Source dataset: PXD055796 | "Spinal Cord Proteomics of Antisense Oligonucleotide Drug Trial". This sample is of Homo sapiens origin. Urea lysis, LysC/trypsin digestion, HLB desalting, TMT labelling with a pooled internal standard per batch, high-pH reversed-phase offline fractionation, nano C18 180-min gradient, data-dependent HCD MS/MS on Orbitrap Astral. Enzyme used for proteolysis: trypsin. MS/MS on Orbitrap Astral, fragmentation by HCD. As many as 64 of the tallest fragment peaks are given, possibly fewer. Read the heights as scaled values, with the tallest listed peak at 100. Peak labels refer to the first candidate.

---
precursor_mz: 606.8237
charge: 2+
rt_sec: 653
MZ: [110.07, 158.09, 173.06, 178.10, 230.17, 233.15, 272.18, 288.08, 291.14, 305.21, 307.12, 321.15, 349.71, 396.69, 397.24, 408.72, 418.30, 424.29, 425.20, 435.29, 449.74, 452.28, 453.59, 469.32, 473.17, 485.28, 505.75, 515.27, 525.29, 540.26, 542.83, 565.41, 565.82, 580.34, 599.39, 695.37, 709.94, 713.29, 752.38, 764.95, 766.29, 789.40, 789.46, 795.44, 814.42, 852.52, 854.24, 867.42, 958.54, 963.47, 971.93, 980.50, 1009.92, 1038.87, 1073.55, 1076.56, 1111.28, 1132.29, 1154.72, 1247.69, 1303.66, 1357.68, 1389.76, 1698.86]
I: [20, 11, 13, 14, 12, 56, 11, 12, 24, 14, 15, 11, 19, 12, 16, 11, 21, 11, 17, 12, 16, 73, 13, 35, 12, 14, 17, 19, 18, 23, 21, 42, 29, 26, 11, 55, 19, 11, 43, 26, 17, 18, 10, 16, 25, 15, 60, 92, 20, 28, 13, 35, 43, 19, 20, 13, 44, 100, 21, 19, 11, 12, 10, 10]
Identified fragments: y(2) +TL at 233.15 | b(1) +[+304.2071]-F at 452.28 | b(2) +Q at 580.34 | b(3) +D at 695.37 | b(4) +G at 752.38 | b(5) +D at 867.42 | b(6) +L at 980.50 | b(6)-NH3 at 963.47 | a(1) at 424.29 | int DGD at 288.08 | cleaved tag at 305.21
Possible sequences: {"[+304.2071]-FQDGDLTL": 0.98}
Modifications: a TMTpro tag on the N-terminus; Theoretical neutral mass: 1211.6359 Da; Protein match: Glutathione S-transferase P (GSTP1, P09211); Residues: 56-63; Species: Homo sapiens; Neutral mass: 1211.633 Da; Stretches of unproven order: T7-L8